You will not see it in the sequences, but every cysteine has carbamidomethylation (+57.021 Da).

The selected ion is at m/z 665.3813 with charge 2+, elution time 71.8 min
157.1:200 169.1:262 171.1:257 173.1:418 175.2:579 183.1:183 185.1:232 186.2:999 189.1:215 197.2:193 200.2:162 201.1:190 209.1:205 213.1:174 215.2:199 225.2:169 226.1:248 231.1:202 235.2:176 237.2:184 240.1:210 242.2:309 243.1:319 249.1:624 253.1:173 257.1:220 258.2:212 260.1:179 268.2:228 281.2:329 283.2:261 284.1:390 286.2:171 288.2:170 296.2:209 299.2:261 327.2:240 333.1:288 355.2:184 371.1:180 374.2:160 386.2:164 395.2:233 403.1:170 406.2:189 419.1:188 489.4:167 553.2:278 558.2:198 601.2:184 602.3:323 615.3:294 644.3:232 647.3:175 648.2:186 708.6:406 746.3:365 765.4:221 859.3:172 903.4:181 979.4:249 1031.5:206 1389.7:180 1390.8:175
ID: GKITAIMGPSGIGK
Conf.: 98%
Other candidates: nothing close
PTMs: none
Calculated monoisotopic mass: 1328.7486 Da
Mass error: -0.4 ppm
Bond coverage: 7 of 13
Organism: Escherichia coli
Stretches of unproven order: G1-K2, T4-A5, P9-S10, G11-K14
Annotated peaks: [(374.2, "y4"), (558.2, "y6"), (615.3, "y7"), (746.3, "y8"), (859.3, "y9"), (1031.5, "y11"), (186.2, "b2"), (299.2, "b3"), (169.1, "b2-NH3"), (281.2, "b3-H2O")]

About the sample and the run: The sample comes from Escherichia coli. Recorded for this sample: material: cells. The protease used was trypsin. Run on Orbitrap Fusion Lumos. Low-resolution MS/MS; allow 0.5 m/z on fragment masses.